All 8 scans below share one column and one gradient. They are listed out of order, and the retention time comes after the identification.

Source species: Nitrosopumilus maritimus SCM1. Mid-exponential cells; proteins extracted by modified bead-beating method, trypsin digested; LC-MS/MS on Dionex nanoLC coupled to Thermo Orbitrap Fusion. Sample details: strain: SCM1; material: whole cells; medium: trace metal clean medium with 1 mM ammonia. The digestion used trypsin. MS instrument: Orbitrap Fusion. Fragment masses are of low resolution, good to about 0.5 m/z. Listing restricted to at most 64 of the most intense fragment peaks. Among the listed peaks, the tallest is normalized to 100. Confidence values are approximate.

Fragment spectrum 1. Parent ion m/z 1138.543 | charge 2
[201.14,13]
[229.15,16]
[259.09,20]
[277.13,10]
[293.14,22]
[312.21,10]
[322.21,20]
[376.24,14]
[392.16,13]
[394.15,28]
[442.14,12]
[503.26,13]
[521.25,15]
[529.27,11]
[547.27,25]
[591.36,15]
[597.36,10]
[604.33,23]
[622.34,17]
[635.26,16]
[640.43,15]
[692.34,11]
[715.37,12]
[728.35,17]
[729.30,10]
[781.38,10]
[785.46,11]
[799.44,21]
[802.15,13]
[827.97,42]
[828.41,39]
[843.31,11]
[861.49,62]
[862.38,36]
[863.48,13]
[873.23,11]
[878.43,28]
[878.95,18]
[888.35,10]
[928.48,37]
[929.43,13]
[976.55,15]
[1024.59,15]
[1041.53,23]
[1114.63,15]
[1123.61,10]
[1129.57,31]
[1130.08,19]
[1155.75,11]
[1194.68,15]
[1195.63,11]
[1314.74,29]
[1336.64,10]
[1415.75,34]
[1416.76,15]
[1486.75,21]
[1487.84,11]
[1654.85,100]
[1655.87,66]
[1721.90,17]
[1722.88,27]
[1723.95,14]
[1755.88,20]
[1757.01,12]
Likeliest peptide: EVYETPAATC[Carbamidomethyl]LIEAHSDLEK, probability 0.99
Peak identities:
[201.14,13] [a2]
[229.15,16] [b2]
[259.09,20] [y2-NH3]
[277.13,10] [none]
[293.14,22] [none]
[312.21,10] [none]
[322.21,20] [none]
[376.24,14] [none]
[392.16,13] [b3]
[394.15,28] [none]
[442.14,12] [none]
[503.26,13] [b4-H2O]
[521.25,15] [b4]
[529.27,11] [none]
[547.27,25] [none]
[591.36,15] [y5]
[597.36,10] [none]
[604.33,23] [b5-H2O]
[622.34,17] [b5]
[635.26,16] [none]
[640.43,15] [none]
[692.34,11] [none]
[715.37,12] [none]
[728.35,17] [y6]
[729.30,10] [y6 iso1]
[781.38,10] [y7-H2O]
[785.46,11] [none]
[799.44,21] [y7]
[802.15,13] [none]
[827.97,42] [y15 2+]
[828.41,39] [none]
[843.31,11] [none]
[861.49,62] [b8]
[862.38,36] [b8 iso1]
[863.48,13] [none]
[873.23,11] [none]
[878.43,28] [y16 2+]
[878.95,18] [none]
[888.35,10] [none]
[928.48,37] [y8]
[929.43,13] [y8 iso1]
[976.55,15] [none]
[1024.59,15] [y18 2+ or y9-NH3]
[1041.53,23] [y9]
[1114.63,15] [none]
[1123.61,10] [none]
[1129.57,31] [precursor-H2O 2+]
[1130.08,19] [none]
[1155.75,11] [none]
[1194.68,15] [none]
[1195.63,11] [none]
[1314.74,29] [y11]
[1336.64,10] [none]
[1415.75,34] [y12]
[1416.76,15] [y12 iso1]
[1486.75,21] [y13]
[1487.84,11] [y13 iso1]
[1654.85,100] [y15]
[1655.87,66] [y15 iso1]
[1721.90,17] [none]
[1722.88,27] [none]
[1723.95,14] [none]
[1755.88,20] [y16]
[1757.01,12] [y16 iso1]
RT (min): 29.5

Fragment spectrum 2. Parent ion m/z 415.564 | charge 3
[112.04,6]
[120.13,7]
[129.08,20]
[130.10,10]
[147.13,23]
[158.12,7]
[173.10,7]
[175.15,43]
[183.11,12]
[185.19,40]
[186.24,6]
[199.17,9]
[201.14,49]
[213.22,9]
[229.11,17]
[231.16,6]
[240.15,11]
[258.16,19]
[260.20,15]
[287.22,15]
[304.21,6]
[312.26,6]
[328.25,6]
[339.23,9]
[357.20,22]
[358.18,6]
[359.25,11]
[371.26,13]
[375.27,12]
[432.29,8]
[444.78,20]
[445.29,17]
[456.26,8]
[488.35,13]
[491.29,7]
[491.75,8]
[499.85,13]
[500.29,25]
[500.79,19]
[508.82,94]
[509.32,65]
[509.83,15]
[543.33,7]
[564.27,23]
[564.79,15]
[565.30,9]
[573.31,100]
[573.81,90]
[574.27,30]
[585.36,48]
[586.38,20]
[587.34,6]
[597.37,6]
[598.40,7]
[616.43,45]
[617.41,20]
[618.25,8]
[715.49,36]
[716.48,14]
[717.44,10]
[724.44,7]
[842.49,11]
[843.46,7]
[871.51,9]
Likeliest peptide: VEQFRPIAER, probability 0.99
Peak identities:
[112.04,6] [none]
[120.13,7] [Imm-F]
[129.08,20] [none]
[130.10,10] [none]
[147.13,23] [none]
[158.12,7] [y1-NH3]
[173.10,7] [none]
[175.15,43] [y1]
[183.11,12] [none]
[185.19,40] [none]
[186.24,6] [none]
[199.17,9] [none]
[201.14,49] [a2]
[213.22,9] [none]
[229.11,17] [b2]
[231.16,6] [none]
[240.15,11] [none]
[258.16,19] [none]
[260.20,15] [none]
[287.22,15] [y2-NH3]
[304.21,6] [y2]
[312.26,6] [none]
[328.25,6] [none]
[339.23,9] [b3-H2O]
[357.20,22] [b3]
[358.18,6] [none]
[359.25,11] [none]
[371.26,13] [y6 2+]
[375.27,12] [y3]
[432.29,8] [none]
[444.78,20] [y7 2+]
[445.29,17] [none]
[456.26,8] [none]
[488.35,13] [y4]
[491.29,7] [none]
[491.75,8] [none]
[499.85,13] [none]
[500.29,25] [none]
[500.79,19] [none]
[508.82,94] [y8 2+]
[509.32,65] [none]
[509.83,15] [none]
[543.33,7] [none]
[564.27,23] [none]
[564.79,15] [none]
[565.30,9] [none]
[573.31,100] [y9 2+]
[573.81,90] [none]
[574.27,30] [none]
[585.36,48] [y5]
[586.38,20] [y5 iso1]
[587.34,6] [none]
[597.37,6] [none]
[598.40,7] [none]
[616.43,45] [none]
[617.41,20] [none]
[618.25,8] [none]
[715.49,36] [none]
[716.48,14] [none]
[717.44,10] [none]
[724.44,7] [y6-NH3]
[842.49,11] [none]
[843.46,7] [none]
[871.51,9] [none]
RT (min): 11.5

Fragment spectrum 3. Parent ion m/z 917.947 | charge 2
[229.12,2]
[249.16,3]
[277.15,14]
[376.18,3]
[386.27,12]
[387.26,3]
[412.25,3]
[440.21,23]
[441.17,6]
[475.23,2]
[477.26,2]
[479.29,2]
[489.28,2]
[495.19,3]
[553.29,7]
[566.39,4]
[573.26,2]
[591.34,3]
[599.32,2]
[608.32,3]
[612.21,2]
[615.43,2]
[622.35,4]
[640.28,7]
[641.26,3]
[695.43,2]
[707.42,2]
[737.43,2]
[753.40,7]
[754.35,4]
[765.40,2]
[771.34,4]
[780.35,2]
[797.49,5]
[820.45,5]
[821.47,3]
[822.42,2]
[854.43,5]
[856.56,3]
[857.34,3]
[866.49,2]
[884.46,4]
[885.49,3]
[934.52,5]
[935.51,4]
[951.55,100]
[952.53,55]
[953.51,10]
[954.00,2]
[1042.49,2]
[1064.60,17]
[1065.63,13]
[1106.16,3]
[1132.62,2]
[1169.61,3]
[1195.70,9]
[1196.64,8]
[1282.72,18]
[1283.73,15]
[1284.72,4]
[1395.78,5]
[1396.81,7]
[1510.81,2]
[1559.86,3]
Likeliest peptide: M[Oxidation]EYLSMLPGPTNVPNR, probability 0.99
Peak identities:
[229.12,2] [none]
[249.16,3] [a2]
[277.15,14] [b2]
[376.18,3] [none]
[386.27,12] [y3]
[387.26,3] [y3 iso1]
[412.25,3] [a3]
[440.21,23] [b3]
[441.17,6] [b3 iso1]
[475.23,2] [none]
[477.26,2] [none]
[479.29,2] [none]
[489.28,2] [none]
[495.19,3] [none]
[553.29,7] [b4]
[566.39,4] [none]
[573.26,2] [none]
[591.34,3] [none]
[599.32,2] [y5]
[608.32,3] [none]
[612.21,2] [none]
[615.43,2] [none]
[622.35,4] [b5-H2O]
[640.28,7] [b5]
[641.26,3] [b5 iso1]
[695.43,2] [none]
[707.42,2] [none]
[737.43,2] [none]
[753.40,7] [b6-H2O]
[754.35,4] [none]
[765.40,2] [none]
[771.34,4] [b6]
[780.35,2] [none]
[797.49,5] [y7]
[820.45,5] [none]
[821.47,3] [none]
[822.42,2] [none]
[854.43,5] [y8]
[856.56,3] [a7]
[857.34,3] [none]
[866.49,2] [b7-H2O]
[884.46,4] [b7]
[885.49,3] [b7 iso1]
[934.52,5] [y9-NH3]
[935.51,4] [none]
[951.55,100] [y9]
[952.53,55] [y9 iso1]
[953.51,10] [none]
[954.00,2] [none]
[1042.49,2] [none]
[1064.60,17] [y10]
[1065.63,13] [y10 iso1]
[1106.16,3] [none]
[1132.62,2] [none]
[1169.61,3] [none]
[1195.70,9] [y11]
[1196.64,8] [y11 iso1]
[1282.72,18] [y12]
[1283.73,15] [y12 iso1]
[1284.72,4] [none]
[1395.78,5] [y13]
[1396.81,7] [none]
[1510.81,2] [none]
[1559.86,3] [none]
RT (min): 31.7

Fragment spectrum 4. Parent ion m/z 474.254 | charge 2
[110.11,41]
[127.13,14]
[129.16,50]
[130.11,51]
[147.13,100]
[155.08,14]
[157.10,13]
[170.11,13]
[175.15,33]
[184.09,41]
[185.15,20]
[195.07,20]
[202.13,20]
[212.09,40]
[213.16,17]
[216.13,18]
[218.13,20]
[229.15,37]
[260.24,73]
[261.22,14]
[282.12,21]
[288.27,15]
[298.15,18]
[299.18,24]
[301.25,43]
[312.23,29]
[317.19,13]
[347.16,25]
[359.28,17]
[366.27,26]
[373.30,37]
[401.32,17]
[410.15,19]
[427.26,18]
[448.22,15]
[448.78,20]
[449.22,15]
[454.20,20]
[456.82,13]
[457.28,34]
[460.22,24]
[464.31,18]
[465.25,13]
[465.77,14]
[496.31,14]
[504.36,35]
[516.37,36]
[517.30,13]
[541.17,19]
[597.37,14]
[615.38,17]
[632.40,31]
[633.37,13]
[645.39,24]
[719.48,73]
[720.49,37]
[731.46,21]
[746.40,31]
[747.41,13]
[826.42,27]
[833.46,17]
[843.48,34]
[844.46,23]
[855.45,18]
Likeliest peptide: NNSQMIIK, probability 0.99
Peak identities:
[110.11,41] [none]
[127.13,14] [none]
[129.16,50] [y1-H2O]
[130.11,51] [none]
[147.13,100] [y1]
[155.08,14] [none]
[157.10,13] [none]
[170.11,13] [none]
[175.15,33] [none]
[184.09,41] [none]
[185.15,20] [none]
[195.07,20] [none]
[202.13,20] [none]
[212.09,40] [b2-NH3]
[213.16,17] [none]
[216.13,18] [none]
[218.13,20] [none]
[229.15,37] [b2]
[260.24,73] [y2]
[261.22,14] [none]
[282.12,21] [none]
[288.27,15] [none]
[298.15,18] [b3-H2O]
[299.18,24] [b3-NH3]
[301.25,43] [none]
[312.23,29] [none]
[317.19,13] [none]
[347.16,25] [none]
[359.28,17] [none]
[366.27,26] [none]
[373.30,37] [y3]
[401.32,17] [none]
[410.15,19] [none]
[427.26,18] [b4-NH3]
[448.22,15] [none]
[448.78,20] [none]
[449.22,15] [none]
[454.20,20] [none]
[456.82,13] [none]
[457.28,34] [none]
[460.22,24] [none]
[464.31,18] [none]
[465.25,13] [none]
[465.77,14] [none]
[496.31,14] [none]
[504.36,35] [y4]
[516.37,36] [none]
[517.30,13] [none]
[541.17,19] [none]
[597.37,14] [none]
[615.38,17] [y5-NH3]
[632.40,31] [y5]
[633.37,13] [y5 iso1]
[645.39,24] [none]
[719.48,73] [y6]
[720.49,37] [y6 iso1]
[731.46,21] [none]
[746.40,31] [none]
[747.41,13] [none]
[826.42,27] [none]
[833.46,17] [y7]
[843.48,34] [none]
[844.46,23] [none]
[855.45,18] [none]
RT (min): 9.3

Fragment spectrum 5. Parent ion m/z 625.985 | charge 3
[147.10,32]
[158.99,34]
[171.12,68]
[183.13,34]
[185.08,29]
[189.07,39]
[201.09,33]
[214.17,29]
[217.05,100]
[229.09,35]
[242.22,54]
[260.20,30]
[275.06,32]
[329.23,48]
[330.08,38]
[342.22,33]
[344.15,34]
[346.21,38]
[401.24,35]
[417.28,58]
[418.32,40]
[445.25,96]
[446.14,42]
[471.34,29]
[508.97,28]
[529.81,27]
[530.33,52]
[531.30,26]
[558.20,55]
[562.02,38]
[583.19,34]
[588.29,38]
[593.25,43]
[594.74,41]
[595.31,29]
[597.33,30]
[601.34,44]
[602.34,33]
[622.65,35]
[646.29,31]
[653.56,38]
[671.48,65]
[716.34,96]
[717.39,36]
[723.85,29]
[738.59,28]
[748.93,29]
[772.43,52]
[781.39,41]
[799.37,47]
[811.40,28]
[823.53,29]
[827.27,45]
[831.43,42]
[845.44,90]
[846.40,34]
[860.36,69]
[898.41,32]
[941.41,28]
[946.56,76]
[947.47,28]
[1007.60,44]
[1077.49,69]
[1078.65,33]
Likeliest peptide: TDLDILQMTEDAIAAGAK, probability 0.99
Peak identities:
[147.10,32] [y1]
[158.99,34] [none]
[171.12,68] [none]
[183.13,34] [none]
[185.08,29] [none]
[189.07,39] [a2]
[201.09,33] [none]
[214.17,29] [none]
[217.05,100] [b2]
[229.09,35] [none]
[242.22,54] [none]
[260.20,30] [none]
[275.06,32] [y3]
[329.23,48] [none]
[330.08,38] [none]
[342.22,33] [none]
[344.15,34] [none]
[346.21,38] [y4]
[401.24,35] [none]
[417.28,58] [y5]
[418.32,40] [none]
[445.25,96] [b4]
[446.14,42] [none]
[471.34,29] [none]
[508.97,28] [none]
[529.81,27] [none]
[530.33,52] [y6]
[531.30,26] [none]
[558.20,55] [b5]
[562.02,38] [none]
[583.19,34] [none]
[588.29,38] [none]
[593.25,43] [none]
[594.74,41] [none]
[595.31,29] [none]
[597.33,30] [none]
[601.34,44] [y7]
[602.34,33] [none]
[622.65,35] [none]
[646.29,31] [none]
[653.56,38] [none]
[671.48,65] [none]
[716.34,96] [y8]
[717.39,36] [y8 iso1]
[723.85,29] [none]
[738.59,28] [none]
[748.93,29] [none]
[772.43,52] [none]
[781.39,41] [none]
[799.37,47] [b7]
[811.40,28] [none]
[823.53,29] [none]
[827.27,45] [none]
[831.43,42] [none]
[845.44,90] [y9]
[846.40,34] [y9 iso1]
[860.36,69] [none]
[898.41,32] [none]
[941.41,28] [none]
[946.56,76] [y10]
[947.47,28] [y10 iso1]
[1007.60,44] [none]
[1077.49,69] [y11]
[1078.65,33] [y11 iso1]
RT (min): 54.0

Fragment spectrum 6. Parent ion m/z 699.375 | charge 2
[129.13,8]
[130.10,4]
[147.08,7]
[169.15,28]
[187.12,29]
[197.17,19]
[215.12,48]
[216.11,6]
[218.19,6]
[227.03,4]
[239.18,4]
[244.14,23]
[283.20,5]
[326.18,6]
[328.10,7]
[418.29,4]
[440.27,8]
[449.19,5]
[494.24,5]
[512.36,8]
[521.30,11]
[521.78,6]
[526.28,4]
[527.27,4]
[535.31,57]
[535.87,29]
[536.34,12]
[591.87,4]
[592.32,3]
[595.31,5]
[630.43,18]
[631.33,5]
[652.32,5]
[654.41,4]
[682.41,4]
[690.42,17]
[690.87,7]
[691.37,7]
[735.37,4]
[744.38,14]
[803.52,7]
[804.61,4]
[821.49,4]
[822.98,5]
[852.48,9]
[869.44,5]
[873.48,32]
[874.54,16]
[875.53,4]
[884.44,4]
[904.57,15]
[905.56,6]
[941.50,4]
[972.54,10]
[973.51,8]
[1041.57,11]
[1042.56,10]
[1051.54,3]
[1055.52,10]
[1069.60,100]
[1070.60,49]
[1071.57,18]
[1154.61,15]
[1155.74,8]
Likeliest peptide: DQIHTILQNSTK, probability 0.99
Peak identities:
[129.13,8] [y1-H2O]
[130.10,4] [none]
[147.08,7] [y1]
[169.15,28] [none]
[187.12,29] [none]
[197.17,19] [none]
[215.12,48] [none]
[216.11,6] [none]
[218.19,6] [none]
[227.03,4] [b2-NH3]
[239.18,4] [none]
[244.14,23] [b2]
[283.20,5] [none]
[326.18,6] [none]
[328.10,7] [none]
[418.29,4] [none]
[440.27,8] [none]
[449.19,5] [y4]
[494.24,5] [b4]
[512.36,8] [y9-H2O 2+]
[521.30,11] [y9 2+]
[521.78,6] [none]
[526.28,4] [none]
[527.27,4] [none]
[535.31,57] [none]
[535.87,29] [none]
[536.34,12] [none]
[591.87,4] [none]
[592.32,3] [none]
[595.31,5] [b5]
[630.43,18] [none]
[631.33,5] [none]
[652.32,5] [none]
[654.41,4] [none]
[682.41,4] [none]
[690.42,17] [none]
[690.87,7] [none]
[691.37,7] [none]
[735.37,4] [none]
[744.38,14] [none]
[803.52,7] [none]
[804.61,4] [none]
[821.49,4] [b7]
[822.98,5] [none]
[852.48,9] [none]
[869.44,5] [none]
[873.48,32] [none]
[874.54,16] [none]
[875.53,4] [none]
[884.44,4] [none]
[904.57,15] [y8]
[905.56,6] [y8 iso1]
[941.50,4] [none]
[972.54,10] [none]
[973.51,8] [none]
[1041.57,11] [y9]
[1042.56,10] [none]
[1051.54,3] [none]
[1055.52,10] [none]
[1069.60,100] [none]
[1070.60,49] [none]
[1071.57,18] [none]
[1154.61,15] [y10]
[1155.74,8] [y10 iso1]
RT (min): 19.2

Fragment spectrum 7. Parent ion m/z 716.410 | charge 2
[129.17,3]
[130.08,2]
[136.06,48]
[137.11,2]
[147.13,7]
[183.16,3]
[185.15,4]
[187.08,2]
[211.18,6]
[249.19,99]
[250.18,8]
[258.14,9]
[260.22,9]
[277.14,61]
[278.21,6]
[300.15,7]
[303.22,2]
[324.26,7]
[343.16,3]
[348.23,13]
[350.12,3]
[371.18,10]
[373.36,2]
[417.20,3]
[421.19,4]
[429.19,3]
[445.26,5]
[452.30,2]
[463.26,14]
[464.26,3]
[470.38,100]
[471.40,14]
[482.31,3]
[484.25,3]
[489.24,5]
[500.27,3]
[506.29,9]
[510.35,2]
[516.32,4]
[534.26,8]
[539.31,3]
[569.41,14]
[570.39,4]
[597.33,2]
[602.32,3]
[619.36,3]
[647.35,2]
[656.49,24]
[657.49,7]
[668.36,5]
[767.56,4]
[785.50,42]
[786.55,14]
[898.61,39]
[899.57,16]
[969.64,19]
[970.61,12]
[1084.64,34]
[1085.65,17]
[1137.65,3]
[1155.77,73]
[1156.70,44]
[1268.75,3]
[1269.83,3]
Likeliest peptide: YLADALESVPLIK, probability 0.99
Peak identities:
[129.17,3] [y1-H2O]
[130.08,2] [none]
[136.06,48] [none]
[137.11,2] [none]
[147.13,7] [y1]
[183.16,3] [none]
[185.15,4] [none]
[187.08,2] [none]
[211.18,6] [none]
[249.19,99] [a2]
[250.18,8] [none]
[258.14,9] [none]
[260.22,9] [y2]
[277.14,61] [b2]
[278.21,6] [none]
[300.15,7] [none]
[303.22,2] [none]
[324.26,7] [none]
[343.16,3] [none]
[348.23,13] [b3]
[350.12,3] [none]
[371.18,10] [none]
[373.36,2] [y3]
[417.20,3] [none]
[421.19,4] [none]
[429.19,3] [none]
[445.26,5] [b4-H2O]
[452.30,2] [y4-H2O]
[463.26,14] [b4]
[464.26,3] [b4 iso1]
[470.38,100] [y4]
[471.40,14] [y4 iso1]
[482.31,3] [none]
[484.25,3] [none]
[489.24,5] [none]
[500.27,3] [none]
[506.29,9] [a5]
[510.35,2] [none]
[516.32,4] [b5-H2O]
[534.26,8] [b5]
[539.31,3] [none]
[569.41,14] [y5]
[570.39,4] [y5 iso1]
[597.33,2] [none]
[602.32,3] [none]
[619.36,3] [a6]
[647.35,2] [b6]
[656.49,24] [y6]
[657.49,7] [y6 iso1]
[668.36,5] [none]
[767.56,4] [y7-H2O]
[785.50,42] [y7]
[786.55,14] [y7 iso1]
[898.61,39] [y8]
[899.57,16] [y8 iso1]
[969.64,19] [y9]
[970.61,12] [y9 iso1]
[1084.64,34] [y10]
[1085.65,17] [y10 iso1]
[1137.65,3] [y11-H2O]
[1155.77,73] [y11]
[1156.70,44] [y11 iso1]
[1268.75,3] [y12]
[1269.83,3] [y12 iso1]
RT (min): 41.2

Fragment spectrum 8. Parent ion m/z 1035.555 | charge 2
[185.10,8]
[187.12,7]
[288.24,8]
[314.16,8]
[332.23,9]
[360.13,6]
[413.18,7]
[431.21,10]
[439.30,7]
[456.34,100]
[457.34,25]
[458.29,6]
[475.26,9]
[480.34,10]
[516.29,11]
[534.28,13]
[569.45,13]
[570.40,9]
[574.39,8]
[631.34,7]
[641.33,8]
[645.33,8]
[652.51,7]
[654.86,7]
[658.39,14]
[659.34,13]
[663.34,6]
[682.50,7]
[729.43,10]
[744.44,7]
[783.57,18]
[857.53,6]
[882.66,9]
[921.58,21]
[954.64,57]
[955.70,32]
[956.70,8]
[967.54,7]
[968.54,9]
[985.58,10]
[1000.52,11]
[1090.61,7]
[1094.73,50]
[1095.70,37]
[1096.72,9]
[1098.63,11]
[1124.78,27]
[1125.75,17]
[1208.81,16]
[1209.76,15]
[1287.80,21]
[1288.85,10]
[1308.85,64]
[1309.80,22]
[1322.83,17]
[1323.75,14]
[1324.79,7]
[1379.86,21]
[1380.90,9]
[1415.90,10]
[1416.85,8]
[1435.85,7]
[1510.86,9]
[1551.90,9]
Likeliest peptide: EVPSFMAPIIQQAPESVVK, probability 0.99
Peak identities:
[185.10,8] [none]
[187.12,7] [none]
[288.24,8] [none]
[314.16,8] [none]
[332.23,9] [none]
[360.13,6] [none]
[413.18,7] [b4]
[431.21,10] [none]
[439.30,7] [none]
[456.34,100] [none]
[457.34,25] [none]
[458.29,6] [none]
[475.26,9] [none]
[480.34,10] [none]
[516.29,11] [none]
[534.28,13] [none]
[569.45,13] [none]
[570.40,9] [none]
[574.39,8] [none]
[631.34,7] [none]
[641.33,8] [y6-NH3]
[645.33,8] [none]
[652.51,7] [none]
[654.86,7] [y12 2+]
[658.39,14] [y6]
[659.34,13] [none]
[663.34,6] [a6]
[682.50,7] [none]
[729.43,10] [y7]
[744.44,7] [b7-H2O]
[783.57,18] [none]
[857.53,6] [y8]
[882.66,9] [none]
[921.58,21] [y17 2+]
[954.64,57] [b9-H2O]
[955.70,32] [b9-H2O iso1]
[956.70,8] [none]
[967.54,7] [y9-H2O]
[968.54,9] [y9-NH3]
[985.58,10] [y9]
[1000.52,11] [none]
[1090.61,7] [none]
[1094.73,50] [none]
[1095.70,37] [none]
[1096.72,9] [none]
[1098.63,11] [y10]
[1124.78,27] [none]
[1125.75,17] [none]
[1208.81,16] [none]
[1209.76,15] [none]
[1287.80,21] [none]
[1288.85,10] [none]
[1308.85,64] [y12]
[1309.80,22] [y12 iso1]
[1322.83,17] [none]
[1323.75,14] [none]
[1324.79,7] [none]
[1379.86,21] [y13]
[1380.90,9] [y13 iso1]
[1415.90,10] [none]
[1416.85,8] [none]
[1435.85,7] [none]
[1510.86,9] [y14]
[1551.90,9] [none]
RT (min): 42.6